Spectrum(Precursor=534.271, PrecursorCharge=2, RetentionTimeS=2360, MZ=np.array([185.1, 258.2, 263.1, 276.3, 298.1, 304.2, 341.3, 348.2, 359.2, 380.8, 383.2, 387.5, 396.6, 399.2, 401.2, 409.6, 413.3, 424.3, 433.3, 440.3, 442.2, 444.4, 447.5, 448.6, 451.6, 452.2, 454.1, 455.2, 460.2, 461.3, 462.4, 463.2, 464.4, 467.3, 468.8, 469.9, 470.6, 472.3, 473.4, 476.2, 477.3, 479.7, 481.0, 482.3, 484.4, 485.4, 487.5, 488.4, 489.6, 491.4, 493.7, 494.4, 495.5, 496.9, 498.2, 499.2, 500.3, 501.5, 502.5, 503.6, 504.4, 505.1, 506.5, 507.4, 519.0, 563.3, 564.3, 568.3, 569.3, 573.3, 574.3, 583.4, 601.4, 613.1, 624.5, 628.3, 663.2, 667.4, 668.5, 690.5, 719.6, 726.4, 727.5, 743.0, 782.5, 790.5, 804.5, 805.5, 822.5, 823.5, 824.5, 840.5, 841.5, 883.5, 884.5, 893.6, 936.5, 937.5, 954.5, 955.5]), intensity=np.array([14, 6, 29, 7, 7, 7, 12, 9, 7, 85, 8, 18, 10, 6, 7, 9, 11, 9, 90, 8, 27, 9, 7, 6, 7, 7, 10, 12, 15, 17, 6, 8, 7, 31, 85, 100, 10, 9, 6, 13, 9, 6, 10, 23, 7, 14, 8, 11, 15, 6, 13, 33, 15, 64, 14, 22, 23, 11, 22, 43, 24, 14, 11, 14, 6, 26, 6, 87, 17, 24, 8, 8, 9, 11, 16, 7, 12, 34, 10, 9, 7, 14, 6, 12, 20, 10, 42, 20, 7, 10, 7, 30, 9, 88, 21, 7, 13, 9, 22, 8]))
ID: IATDVTYER - 99%
Mods: none
Monoisotopic mass: 1066.5295 Da
Explained intensity: 25%
Bonds covered: 8 of 8
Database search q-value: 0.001
Taxon: Mesomycoplasma hyopneumoniae
Observed mass: 1066.527 Da
Fragment annotation:
- y2, 304.2
- y3, 467.3
- y4, 568.3
- y5, 667.4
- y6, 782.5
- y7, 883.5
- y8, 954.5
- b2, 185.1
- b4, 401.2
- b5, 500.3
- b6, 601.4
- b8, 893.6
- y8-18, 936.5
- b5-18, 482.3
- b6-18, 583.4
- a3, 258.2
- y4 13C, 569.3
- y5 13C, 668.5
- y7 13C, 884.5
- y8 13C, 955.5

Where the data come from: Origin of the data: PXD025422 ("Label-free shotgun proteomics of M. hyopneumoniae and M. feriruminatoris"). Organisms in this study: Mesomycoplasma hyopneumoniae 232 and Mycoplasma feriruminatoris. The proteins had been digested by trypsin. Acquired on LTQ Orbitrap Velos with CID. Low-resolution MS/MS; allow 0.5 m/z on fragment masses.